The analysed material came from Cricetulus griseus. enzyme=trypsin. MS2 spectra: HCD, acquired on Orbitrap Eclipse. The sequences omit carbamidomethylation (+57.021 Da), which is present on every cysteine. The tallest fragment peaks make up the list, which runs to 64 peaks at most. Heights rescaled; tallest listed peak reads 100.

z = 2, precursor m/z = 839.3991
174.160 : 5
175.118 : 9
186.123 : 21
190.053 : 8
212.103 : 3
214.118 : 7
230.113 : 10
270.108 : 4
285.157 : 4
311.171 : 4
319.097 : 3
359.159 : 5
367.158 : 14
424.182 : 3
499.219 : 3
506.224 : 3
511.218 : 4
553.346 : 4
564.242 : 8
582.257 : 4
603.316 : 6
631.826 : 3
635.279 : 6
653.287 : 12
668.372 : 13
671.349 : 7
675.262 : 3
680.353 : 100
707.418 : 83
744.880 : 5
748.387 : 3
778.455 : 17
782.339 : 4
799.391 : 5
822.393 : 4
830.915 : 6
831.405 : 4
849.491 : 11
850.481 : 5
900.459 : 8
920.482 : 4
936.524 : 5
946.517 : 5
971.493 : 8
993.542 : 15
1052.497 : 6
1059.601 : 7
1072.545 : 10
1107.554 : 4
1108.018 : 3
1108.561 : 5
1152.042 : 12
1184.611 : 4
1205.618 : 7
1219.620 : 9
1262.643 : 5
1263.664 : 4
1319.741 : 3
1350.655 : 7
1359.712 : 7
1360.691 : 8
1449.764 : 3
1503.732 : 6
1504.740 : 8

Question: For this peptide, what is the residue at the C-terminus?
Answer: Arginine (R)

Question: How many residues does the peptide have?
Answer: 17 residues.

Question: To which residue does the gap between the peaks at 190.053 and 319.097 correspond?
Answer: The gap equals 129.044 and corresponds to glutamate (E), which has a residue mass of 129.043.

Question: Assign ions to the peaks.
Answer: y1 175.118, y5 553.346, y7 707.418, y8 778.455, y9 849.491, y10 936.524, y11 993.542, y12 1108.561, y13 1205.618, y13^2 603.316, y14 1262.643, y14^2 631.826, y15 1359.712, y15^2 680.353, y16^2 744.880, b1 190.053, b2 319.097, y15-H2O^2 671.349, b5-CH4SO 506.224, int(SAA-H2O) 212.103, int(SAA) 230.113, int(GPD) 270.108, int(PGPD) 367.158, int(PGPDG) 424.182

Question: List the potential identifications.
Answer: [Acetyl]-M[Oxidation]EPGPDGSAAPGPPAIR (confident)

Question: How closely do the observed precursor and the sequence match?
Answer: The mass error is +0.5 ppm, as the calculated m/z is 839.3987.

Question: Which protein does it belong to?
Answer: Spermidine synthase (Srm, A0A8C2M5T6), residues 1 to 17.

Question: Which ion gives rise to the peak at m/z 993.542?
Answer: The annotation at m/z 993.542 is y11, which stands for the last 11 residues (GSAAPGPPAIR), charge 1+.